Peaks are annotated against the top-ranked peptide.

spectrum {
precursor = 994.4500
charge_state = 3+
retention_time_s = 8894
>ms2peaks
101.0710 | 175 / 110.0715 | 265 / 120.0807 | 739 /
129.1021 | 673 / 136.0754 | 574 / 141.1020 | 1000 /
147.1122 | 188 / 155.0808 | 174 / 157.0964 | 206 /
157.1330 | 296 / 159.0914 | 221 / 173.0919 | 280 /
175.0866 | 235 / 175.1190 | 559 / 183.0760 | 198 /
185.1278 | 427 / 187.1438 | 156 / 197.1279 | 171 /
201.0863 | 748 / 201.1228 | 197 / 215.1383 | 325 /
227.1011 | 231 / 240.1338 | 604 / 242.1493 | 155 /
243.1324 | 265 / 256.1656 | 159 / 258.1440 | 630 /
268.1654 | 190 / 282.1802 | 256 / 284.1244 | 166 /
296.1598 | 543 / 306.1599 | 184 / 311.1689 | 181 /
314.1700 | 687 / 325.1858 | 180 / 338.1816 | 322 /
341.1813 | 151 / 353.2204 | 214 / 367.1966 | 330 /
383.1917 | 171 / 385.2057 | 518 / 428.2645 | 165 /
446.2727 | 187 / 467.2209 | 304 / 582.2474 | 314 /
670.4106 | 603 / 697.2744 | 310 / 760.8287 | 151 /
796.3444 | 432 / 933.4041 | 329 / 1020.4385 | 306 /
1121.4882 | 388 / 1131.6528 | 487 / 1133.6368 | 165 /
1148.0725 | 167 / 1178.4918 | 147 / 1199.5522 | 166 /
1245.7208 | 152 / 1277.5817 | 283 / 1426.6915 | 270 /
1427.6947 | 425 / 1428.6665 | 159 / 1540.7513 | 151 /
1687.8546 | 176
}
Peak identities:
ion	m/z
y1	175.1190
y2	338.1816
y3	467.2209
y4	582.2474
y5	697.2744
y6	796.3444
y7	933.4041
y8	1020.4385
y9	1121.4882
y11	1277.5817
y14++	760.8287
b2	201.0863
b3	314.1700
b4	385.2057
b2-H2O	183.0760
b3-H2O	296.1598
b4-H2O	367.1966
a2	173.0919
internal GV-CO	129.1021
internal GV	157.0964
internal AL-CO	157.1330
internal AL	185.1278
internal SL	201.1228
internal LE-CO	215.1383
internal GSL-H2O	240.1338
internal LQ	242.1493
internal LE	243.1324
internal ALA	256.1656
internal GSL	258.1440
imm. Q	101.0710
imm. H	110.0715
imm. F	120.0807
imm. Y	136.0754
Call: EALALQGSLEFDDAGGEGVTSHVDDEYR with an M+1 precursor
Certainty: 45%
Alternative assignments: EALALQ(deam)GSLEFDDAGGEGVTSHVDDEYR, probability 45%
Protein match: U3 small nucleolar ribonucleoprotein protein IMP4 (IMP4, Q96G21); Location: 49-76; Taxon: Homo sapiens; Neutral mass: 2980.328 Da (M+1 peak)

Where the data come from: The sample derives from Homo sapiens. Experimental condition: material: peripheral blood mononuclear cells; treatment: inflammatory stimulation plus dexamethasone; extract: nuclear proteins; method: Q Exactive LC-MS/MS. Cleaved with trypsin. The method of fragmentation was HCD.